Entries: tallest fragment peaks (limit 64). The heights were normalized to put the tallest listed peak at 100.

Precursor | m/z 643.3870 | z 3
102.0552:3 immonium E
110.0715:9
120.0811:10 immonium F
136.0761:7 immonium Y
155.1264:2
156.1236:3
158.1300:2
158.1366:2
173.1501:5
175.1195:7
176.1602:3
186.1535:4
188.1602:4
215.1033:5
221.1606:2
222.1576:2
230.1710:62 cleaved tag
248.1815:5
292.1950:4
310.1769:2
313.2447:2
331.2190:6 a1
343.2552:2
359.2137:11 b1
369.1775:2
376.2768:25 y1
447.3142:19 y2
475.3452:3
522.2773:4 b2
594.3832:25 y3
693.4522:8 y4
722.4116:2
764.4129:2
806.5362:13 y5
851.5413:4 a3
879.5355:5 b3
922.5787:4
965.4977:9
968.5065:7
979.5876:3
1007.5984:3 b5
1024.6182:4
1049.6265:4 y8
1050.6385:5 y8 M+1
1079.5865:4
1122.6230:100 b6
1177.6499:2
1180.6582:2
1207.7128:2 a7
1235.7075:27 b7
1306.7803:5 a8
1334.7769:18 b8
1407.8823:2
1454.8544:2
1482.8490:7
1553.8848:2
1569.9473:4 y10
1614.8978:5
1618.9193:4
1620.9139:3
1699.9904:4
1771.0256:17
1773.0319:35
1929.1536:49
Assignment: [TMT6plex]-EYK[TMT6plex]AGDLVFAK[TMT6plex] 99%
Modified residues: a TMT 6/10/11-plex tag on the N-terminus, a TMT 6/10/11-plex tag on K3 and a TMT 6/10/11-plex tag on K11
Matched intensity: 60%
Backbone bonds with an ion: 9 of 10
Taxon: Homo sapiens

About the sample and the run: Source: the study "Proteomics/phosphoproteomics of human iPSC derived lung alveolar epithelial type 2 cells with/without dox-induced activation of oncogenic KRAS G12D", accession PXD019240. The origin of the sample is Homo sapiens. Protease: trypsin. Data acquired on Q Exactive HF-X. Multiply charged fragments may be listed at their singly charged m/z, since the data were charge-deconvoluted.